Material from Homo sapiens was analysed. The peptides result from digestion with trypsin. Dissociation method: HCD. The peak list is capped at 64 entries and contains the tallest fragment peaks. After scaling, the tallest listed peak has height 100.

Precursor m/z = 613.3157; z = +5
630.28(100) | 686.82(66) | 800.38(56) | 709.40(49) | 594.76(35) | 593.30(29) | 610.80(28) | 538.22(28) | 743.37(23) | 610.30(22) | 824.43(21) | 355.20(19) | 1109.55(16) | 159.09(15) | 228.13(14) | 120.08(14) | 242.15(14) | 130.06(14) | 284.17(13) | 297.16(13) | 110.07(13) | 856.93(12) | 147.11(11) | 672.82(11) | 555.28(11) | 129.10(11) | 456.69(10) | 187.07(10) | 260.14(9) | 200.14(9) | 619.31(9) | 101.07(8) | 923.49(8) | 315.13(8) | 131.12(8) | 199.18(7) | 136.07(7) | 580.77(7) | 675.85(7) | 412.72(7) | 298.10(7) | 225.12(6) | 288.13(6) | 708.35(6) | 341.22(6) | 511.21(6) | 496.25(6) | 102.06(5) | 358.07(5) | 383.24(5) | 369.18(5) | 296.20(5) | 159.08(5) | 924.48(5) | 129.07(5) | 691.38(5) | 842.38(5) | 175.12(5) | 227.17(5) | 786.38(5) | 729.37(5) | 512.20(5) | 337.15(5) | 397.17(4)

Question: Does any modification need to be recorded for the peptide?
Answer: Yes, it bears carbamidomethylation on C7.

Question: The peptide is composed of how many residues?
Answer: Residue count: 26.

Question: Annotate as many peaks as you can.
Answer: 147.11 y1+, 284.17 y2+, 383.24 y3+, 709.40 y6+, 355.20 y6++, 824.43 y7+, 412.72 y7++, 923.49 y8+, 1109.55 y10+, 555.28 y10++, 619.31 y11++, 675.85 y12++, 456.69 b7++, 538.22 b8++, 594.76 b9++, 630.28 b10++, 686.82 b11++, 743.37 b12++, 800.38 b13++, 856.93 b14++, 129.10 y1-H2O+, 691.38 y6-H2O+, 610.30 y11-H2O++, 610.80 y11-NH3++, 159.08 GE-CO internal, 187.07 GE internal, 199.18 IL-CO internal, 200.14 LN-CO internal, 227.17 IL internal, 228.13 LN internal, 242.15 IQ internal, 315.13 QGE internal, 341.22 ILN internal, 101.07 immonium Q, 102.06 immonium E, 110.07 immonium H, 136.07 immonium Y

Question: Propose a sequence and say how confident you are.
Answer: DRQTNHC(+57.02)YIAILNIIQGEVDPTQVHK (confidence 0.99)

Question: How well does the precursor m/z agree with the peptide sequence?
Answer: Calculation gives m/z 613.3153, hence an error of +0.6 ppm.

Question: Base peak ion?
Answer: The ion b10++ accounts for m/z 630.28: the first 10 residues (DRQTNHCYIA), charge 2+.